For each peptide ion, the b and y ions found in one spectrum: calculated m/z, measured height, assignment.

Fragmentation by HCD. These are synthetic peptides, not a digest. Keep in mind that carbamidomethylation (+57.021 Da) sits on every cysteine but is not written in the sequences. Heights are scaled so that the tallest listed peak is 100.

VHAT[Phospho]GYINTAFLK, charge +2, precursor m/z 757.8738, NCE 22
1. (708.340 100) = y12++
2. (237.135 64) = b2+
3. (1278.613 53) = y11+
4. (1026.562 48) = y9+
5. (806.477 47) = y7+
6. (489.186 28) = b4+
7. (308.172 26) = b3+
8. (693.393 25) = y6+
9. (709.271 25) = b6+
10. (822.355 24) = b7+
11. (1207.576 16) = y10+
12. (407.265 15) = y3+
13. (1255.551 14) = b11+
14. (1368.635 14) = b12+
15. (260.197 13) = y2+
16. (969.540 11) = y8+
17. (628.279 10) = b11++
18. (147.113 9) = y1+
19. (936.398 9) = b8+
20. (1108.482 7) = b10+
21. (478.302 6) = y4+
22. (546.207 6) = b5+
23. (1037.445 6) = b9+

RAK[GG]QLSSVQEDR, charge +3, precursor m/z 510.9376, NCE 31
1. (547.247 100) = y4+
2. (820.380 98) = y7+
3. (733.348 90) = y6+
4. (646.315 47) = y5+
5. (598.342 46) = b4+
6. (419.188 26) = y3+
7. (711.426 21) = b5+
8. (175.119 17) = y1+
9. (356.217 17) = b5++
10. (299.675 16) = b4++
11. (933.464 16) = y8+
12. (290.146 15) = y2+
13. (399.733 14) = b6++
14. (885.490 13) = b7+
15. (470.283 10) = b3+
16. (798.458 9) = b6+
17. (323.661 8) = y5++
18. (443.249 7) = b7++
19. (235.645 6) = b3++
20. (984.559 6) = b8+
21. (274.127 4) = y4++
22. (228.146 2) = b2+

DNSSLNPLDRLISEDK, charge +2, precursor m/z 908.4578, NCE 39
1. (230.077 100) = b2+
2. (1185.647 79) = y10+
3. (262.140 62) = y2+
4. (478.214 43) = y4+
5. (147.113 41) = y1+
6. (860.484 34) = y7+
7. (317.109 26) = b3+
8. (1299.690 25) = y11+
9. (975.511 13) = y8+
10. (1112.533 13) = b10+
11. (1412.774 9) = y12+
12. (591.298 8) = y5+
13. (593.327 8) = y10++
14. (1088.595 8) = y9+
15. (391.182 7) = y3+
16. (404.141 6) = b4+
17. (704.383 6) = y6+
18. (1225.617 6) = b11+
19. (1669.803 6) = b15+
20. (1338.701 5) = b12+
21. (1499.806 5) = y13+
22. (650.349 4) = y11++
23. (750.407 4) = y13++
24. (517.225 3) = b5+
25. (706.891 3) = y12++

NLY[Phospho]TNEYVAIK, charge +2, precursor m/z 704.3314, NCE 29
1. (1180.529 100) = y9+
2. (937.499 60) = y8+
3. (228.134 36) = b2+
4. (331.234 30) = y3+
5. (647.310 22) = y10++
6. (836.451 21) = y7+
7. (147.113 18) = y1+
8. (593.366 16) = y5+
9. (430.302 14) = y4+
10. (471.164 14) = b3+
11. (260.197 10) = y2+
12. (722.408 9) = y6+
13. (572.212 4) = b4+
14. (815.297 4) = b6+
15. (978.360 4) = b7+
16. (1148.466 4) = b9+
17. (1077.429 2) = b8+

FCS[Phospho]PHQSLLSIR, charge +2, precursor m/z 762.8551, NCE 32
1. (816.494 100) = y7+
2. (525.806 72) = y9++
3. (1050.605 55) = y9+
4. (688.435 36) = y6+
5. (477.280 29) = y8++
6. (953.553 16) = y8+
7. (375.235 15) = y3+
8. (175.119 13) = y1+
9. (488.319 9) = y4+
10. (308.106 7) = b2+
11. (601.403 7) = y5+
12. (475.105 4) = b3+
13. (288.203 3) = y2+
14. (709.216 3) = b5+
15. (1150.475 3) = b9+
16. (689.321 2) = y11++
17. (837.275 2) = b6+
18. (1217.604 2) = y10+

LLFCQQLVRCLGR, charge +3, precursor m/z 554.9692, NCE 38
1. (718.866 100) = y11++
2. (645.332 48) = y10++
3. (775.408 26) = y12++
4. (565.317 19) = y9++
5. (175.119 14) = y1+
6. (227.175 9) = b2+
7. (501.287 7) = y8++
8. (505.255 6) = y4+
9. (437.258 4) = y7++
10. (232.140 3) = y2+
11. (345.224 2) = y3+

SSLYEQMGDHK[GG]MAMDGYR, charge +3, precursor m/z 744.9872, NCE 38
1. (395.204 100) = y3+
2. (843.349 65) = y7+
3. (712.308 41) = y6+
4. (1085.487 38) = y8+
5. (175.119 24) = y1+
6. (611.776 22) = y9++
7. (1222.546 21) = y9+
8. (641.271 19) = y5+
9. (175.071 17) = b2+
10. (510.231 14) = y4+
11. (763.321 14) = y12++
12. (1394.594 14) = y11+
13. (697.801 8) = y11++
14. (1525.635 8) = y12+
15. (288.155 7) = b3+
16. (973.403 7) = y15++
17. (1337.573 6) = y10+
18. (891.871 5) = y14++
19. (669.290 4) = y10++
20. (338.182 2) = y2+

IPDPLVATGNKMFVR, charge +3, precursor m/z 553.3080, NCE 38
1. (1023.540 100) = y9+
2. (211.144 89) = b2+
3. (175.119 60) = y1+
4. (1122.609 56) = y10+
5. (952.503 49) = y8+
6. (561.808 45) = y10++
7. (666.876 43) = y12++
8. (851.456 41) = y7+
9. (326.171 36) = b3+
10. (512.274 30) = y9++
11. (552.296 27) = y4+
12. (476.755 23) = y8++
13. (618.350 22) = y11++
14. (423.224 18) = b4+
15. (421.256 16) = y3+
16. (553.814 13) = b11++
17. (680.391 10) = y5+
18. (274.187 9) = y2+
19. (794.434 7) = y6+
20. (1235.693 7) = y11+
21. (1332.746 6) = y12+
22. (536.308 5) = b5+